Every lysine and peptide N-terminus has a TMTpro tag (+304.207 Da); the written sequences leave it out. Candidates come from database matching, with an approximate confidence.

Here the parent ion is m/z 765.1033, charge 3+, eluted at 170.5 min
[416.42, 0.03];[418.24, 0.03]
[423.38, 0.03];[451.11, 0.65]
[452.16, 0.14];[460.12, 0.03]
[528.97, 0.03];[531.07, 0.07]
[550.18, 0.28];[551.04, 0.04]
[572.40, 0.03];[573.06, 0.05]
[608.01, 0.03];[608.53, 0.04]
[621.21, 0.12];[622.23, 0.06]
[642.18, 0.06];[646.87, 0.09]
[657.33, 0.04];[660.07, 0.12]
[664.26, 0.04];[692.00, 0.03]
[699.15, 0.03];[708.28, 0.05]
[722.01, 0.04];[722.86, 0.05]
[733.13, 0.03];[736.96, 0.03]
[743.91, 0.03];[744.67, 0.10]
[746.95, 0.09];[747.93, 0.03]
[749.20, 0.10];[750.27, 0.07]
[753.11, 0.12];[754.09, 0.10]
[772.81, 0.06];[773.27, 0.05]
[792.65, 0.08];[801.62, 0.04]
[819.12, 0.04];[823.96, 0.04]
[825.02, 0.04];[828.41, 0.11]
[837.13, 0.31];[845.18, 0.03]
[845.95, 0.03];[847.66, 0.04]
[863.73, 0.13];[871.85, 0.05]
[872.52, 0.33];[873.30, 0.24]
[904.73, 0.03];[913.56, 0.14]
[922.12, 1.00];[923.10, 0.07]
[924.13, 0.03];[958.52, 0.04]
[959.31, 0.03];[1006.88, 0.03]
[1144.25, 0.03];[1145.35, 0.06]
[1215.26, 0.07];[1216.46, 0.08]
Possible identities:
1) LANEILDAANNTGAAVK | 0.99
Modifications: only the fixed ones | Intensity explained: 53% | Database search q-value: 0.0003 | Observed mass: 2292.288 Da
Marked peaks: b1 (418.24); y1 (451.11); y1+i (452.16); y2 (550.18); y2+i (551.04); y3 (621.21); y3+i (622.23); y5 (749.20); b14²⁺ (837.13); b15-H2O²⁺ or b15-NH3²⁺ (863.73); b15²⁺ (872.52); b16²⁺ (922.12); b6 (958.52)

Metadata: Sampled organism(s): Bacillus phage SPO1. Sample details: material: phage-infected cell lysate; extract: soluble protein after heat treatment (PISA); multiplexed conditions: buffer control, 3′3′-cGAMP 200 µM, 3′3′-cGG 200 µM; heat gradient 48–58 °C. Digestion was done with trypsin. Instrument = Orbitrap Eclipse; fragmentation = CID. Fragment masses are of low resolution, good to about 0.5 m/z.